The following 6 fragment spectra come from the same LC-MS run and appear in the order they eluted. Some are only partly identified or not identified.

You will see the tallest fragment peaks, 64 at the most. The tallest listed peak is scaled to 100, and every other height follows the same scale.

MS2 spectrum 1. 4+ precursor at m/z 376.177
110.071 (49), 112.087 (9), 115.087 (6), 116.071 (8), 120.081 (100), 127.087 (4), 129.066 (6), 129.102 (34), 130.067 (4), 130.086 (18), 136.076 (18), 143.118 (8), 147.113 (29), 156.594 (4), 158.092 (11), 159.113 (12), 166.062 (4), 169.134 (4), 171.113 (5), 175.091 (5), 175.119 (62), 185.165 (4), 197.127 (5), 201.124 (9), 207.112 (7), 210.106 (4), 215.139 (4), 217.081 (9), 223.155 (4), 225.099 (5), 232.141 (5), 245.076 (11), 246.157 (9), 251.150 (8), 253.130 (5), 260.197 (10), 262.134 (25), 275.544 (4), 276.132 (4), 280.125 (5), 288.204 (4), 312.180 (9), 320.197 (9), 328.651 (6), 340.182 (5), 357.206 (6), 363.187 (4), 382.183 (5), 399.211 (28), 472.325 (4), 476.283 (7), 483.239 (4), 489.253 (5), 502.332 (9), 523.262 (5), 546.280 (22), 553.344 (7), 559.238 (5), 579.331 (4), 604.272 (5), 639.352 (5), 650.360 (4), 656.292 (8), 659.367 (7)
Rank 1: HKDSMDELFSHR (fairly high, 90%)
Calculated mass: 1500.6780 Da
Organism: Oryctolagus cuniculus
Labelled peaks: imm F (120.08); y1 (175.12); imm H (110.07); y3 (399.21); y4 (546.28); int. DE (245.08); y1-NH3 (158.09); imm R-NH3 (112.09); int. DE-CO (217.08); y2 (312.18); y5 (659.37); int. SH (225.10); y3-NH3 (382.18); y2++ (156.59)

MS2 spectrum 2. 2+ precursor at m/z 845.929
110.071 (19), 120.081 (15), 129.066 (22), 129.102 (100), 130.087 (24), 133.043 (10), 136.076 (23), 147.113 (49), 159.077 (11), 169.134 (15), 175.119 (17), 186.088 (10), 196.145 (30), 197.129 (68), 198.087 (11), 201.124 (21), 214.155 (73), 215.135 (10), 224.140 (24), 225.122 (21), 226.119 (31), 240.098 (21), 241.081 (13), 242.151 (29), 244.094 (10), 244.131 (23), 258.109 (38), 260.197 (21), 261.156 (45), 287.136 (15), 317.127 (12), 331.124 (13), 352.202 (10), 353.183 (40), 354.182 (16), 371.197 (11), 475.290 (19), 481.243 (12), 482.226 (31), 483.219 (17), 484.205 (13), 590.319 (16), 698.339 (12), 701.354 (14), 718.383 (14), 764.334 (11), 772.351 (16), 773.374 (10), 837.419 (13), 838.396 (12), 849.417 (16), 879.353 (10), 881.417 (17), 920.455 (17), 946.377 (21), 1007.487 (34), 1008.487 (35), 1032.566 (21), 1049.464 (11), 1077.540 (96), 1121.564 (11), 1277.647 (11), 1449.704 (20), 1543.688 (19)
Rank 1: QIGDSLPVSC[Carbamidomethyl]TISASR (fairly high, 90%)
Calculated mass: 1689.8356 Da
Organism: Oryctolagus cuniculus
Labelled peaks: y10 (1077.54); a2 (214.16); b2 (242.15); b2-H2O (224.14); b2-NH3 (225.12); y14 (1449.70); b5-H2O (483.22); y1 (175.12); y8 (881.42); prec-NH3++ (837.42); b5-NH3 (484.21); y12 (1277.65); imm C(cam) (133.04)
Further peaks fit a co-eluting peptide: QLQELEDKQNADISAMQDTINK [z=3] - y1 (147.11); y2 (261.16); y4 (475.29); y5 (590.32); y7 (849.42); y8 (920.46); y9 (1007.49)

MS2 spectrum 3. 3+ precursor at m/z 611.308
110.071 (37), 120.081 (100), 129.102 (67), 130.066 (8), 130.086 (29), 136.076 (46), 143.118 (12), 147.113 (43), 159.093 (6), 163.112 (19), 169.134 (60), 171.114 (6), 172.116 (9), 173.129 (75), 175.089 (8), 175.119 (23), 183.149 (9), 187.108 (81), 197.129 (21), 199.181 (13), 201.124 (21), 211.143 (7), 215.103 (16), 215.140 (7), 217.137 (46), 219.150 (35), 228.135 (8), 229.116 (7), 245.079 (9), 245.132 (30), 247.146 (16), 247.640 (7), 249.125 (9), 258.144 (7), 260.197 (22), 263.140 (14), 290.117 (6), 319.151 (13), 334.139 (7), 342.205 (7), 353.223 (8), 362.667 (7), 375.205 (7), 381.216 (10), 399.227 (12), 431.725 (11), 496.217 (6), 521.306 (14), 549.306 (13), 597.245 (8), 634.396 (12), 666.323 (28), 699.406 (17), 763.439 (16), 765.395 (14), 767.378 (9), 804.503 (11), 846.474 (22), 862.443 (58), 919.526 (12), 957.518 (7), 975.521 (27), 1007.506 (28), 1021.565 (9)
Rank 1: SIYGEKFEDENFLLK (fairly high, 90%)
Calculated mass: 1830.9040 Da
Labelled peaks: imm F (120.08); a2 (173.13); y1-H2O (129.10); imm Y (136.08); y1 (147.11); y1-NH3 (130.09); y8 (1007.51); y2 (260.20); b2 (201.12); y6 (763.44); y5 (634.40); int. NFL (375.21)

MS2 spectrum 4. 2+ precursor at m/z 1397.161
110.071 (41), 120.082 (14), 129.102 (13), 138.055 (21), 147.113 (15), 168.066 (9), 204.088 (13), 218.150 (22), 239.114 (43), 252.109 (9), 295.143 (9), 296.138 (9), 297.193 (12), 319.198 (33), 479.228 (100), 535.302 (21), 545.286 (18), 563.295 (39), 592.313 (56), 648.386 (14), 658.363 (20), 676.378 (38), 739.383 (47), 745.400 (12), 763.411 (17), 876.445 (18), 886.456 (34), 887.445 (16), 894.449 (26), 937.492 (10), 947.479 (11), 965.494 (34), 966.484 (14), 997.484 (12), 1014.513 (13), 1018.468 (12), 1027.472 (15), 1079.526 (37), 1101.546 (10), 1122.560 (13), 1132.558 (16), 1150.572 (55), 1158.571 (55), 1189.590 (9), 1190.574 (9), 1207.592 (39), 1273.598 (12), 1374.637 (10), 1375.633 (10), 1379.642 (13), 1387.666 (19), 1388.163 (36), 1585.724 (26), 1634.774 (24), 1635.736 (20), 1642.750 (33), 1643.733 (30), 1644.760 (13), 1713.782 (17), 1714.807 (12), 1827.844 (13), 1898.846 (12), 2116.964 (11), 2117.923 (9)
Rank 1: HTGPGVLSM[Oxidation]ANAGPNTNGSQFFIC[Carbamidomethyl]TAK (low, 60%); or HTGPGLVSM[Oxidation]ANAGPNTNGSQFFIC[Carbamidomethyl]TAK (very low, 30%)
Labelled peaks under the best match: y4 (479.23); y5 (592.31); y10 (1158.57); y6 (739.38); b2 (239.11); imm H (110.07); prec-H2O++ (1388.16); y7 (886.46); y3 (319.20); y2 (218.15); y1 (147.11); imm F (120.08); y8 (1014.51); y1-H2O (129.10); y8-NH3 (997.48); y9 (1101.55); b3 (296.14)

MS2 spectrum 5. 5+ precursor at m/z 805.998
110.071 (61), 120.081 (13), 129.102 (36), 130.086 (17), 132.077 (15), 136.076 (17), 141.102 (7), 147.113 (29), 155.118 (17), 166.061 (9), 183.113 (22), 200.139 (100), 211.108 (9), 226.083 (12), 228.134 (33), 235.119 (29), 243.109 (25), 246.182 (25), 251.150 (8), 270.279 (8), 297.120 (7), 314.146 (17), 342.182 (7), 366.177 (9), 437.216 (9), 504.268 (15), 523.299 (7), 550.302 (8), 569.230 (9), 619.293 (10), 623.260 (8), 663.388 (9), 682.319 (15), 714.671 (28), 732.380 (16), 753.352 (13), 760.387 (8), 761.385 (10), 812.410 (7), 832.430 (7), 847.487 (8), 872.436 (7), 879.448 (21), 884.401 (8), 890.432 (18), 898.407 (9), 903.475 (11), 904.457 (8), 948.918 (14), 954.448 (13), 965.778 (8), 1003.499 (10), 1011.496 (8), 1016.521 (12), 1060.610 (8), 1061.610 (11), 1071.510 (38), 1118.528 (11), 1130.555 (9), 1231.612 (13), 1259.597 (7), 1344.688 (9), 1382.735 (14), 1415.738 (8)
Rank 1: NLNQALLDLHALGSAHTDPHLC[Carbamidomethyl]DFLENHFLDEEVK (fairly high, 90%)
Calculated mass: 4024.9378 Da
Labelled peaks: a2 (200.14); imm H (110.07); y17++ (1071.51); y1-H2O (129.10); b2 (228.13); y1 (147.11); int. PH (235.12); y17+++ (714.67); int. NQ (243.11); y2 (246.18); y7 (879.45); int. NQA (314.15); y1-NH3 (130.09); y6 (732.38); y16+++ (682.32); y4 (504.27); imm F (120.08); y15++ (954.45); y8 (1016.52); y5 (619.29); y9 (1130.56); int. DLHA (437.22); int. DLH (366.18); b2-NH3 (211.11); y12++ (760.39); int. LH (251.15); int. PHLC[Carbamidomethyl]D (623.26); y10 (1259.60); b3 (342.18)

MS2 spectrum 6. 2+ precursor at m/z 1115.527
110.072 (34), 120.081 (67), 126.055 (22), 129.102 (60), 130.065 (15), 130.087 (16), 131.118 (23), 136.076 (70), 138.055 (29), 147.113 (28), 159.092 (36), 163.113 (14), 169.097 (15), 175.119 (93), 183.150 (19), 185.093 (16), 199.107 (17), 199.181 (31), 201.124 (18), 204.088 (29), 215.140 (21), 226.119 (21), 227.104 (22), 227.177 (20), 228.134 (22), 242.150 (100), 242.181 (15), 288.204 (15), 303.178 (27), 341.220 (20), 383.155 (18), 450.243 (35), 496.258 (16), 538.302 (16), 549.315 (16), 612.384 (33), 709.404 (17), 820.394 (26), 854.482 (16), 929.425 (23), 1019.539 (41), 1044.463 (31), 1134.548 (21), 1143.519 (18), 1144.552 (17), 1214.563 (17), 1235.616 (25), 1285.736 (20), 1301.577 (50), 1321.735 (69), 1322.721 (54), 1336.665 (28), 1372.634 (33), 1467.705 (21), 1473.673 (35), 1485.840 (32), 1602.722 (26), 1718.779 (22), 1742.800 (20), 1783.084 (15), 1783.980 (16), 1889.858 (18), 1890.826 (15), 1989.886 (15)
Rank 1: LQVFC[Carbamidomethyl]DMTTDGGGWIVFQR (high, 99%)
Calculated mass: 2229.0347 Da
Organism: Oryctolagus cuniculus
Labelled peaks: b2 (242.15); y1 (175.12); imm F (120.08); y9 (1019.54); imm W (159.09); y3 (450.24); y12 (1336.67); y2 (303.18); y11 (1235.62); y13 (1467.71); b3 (341.22); y4 (549.32)

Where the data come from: The sample comes from Oryctolagus cuniculus. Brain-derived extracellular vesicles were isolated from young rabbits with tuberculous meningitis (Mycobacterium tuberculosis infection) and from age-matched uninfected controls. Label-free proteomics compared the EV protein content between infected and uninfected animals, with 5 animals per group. Sample conditions: material: brain-derived extracellular vesicles. The digestion used trypsin. Spectrometer: Orbitrap Exploris 240.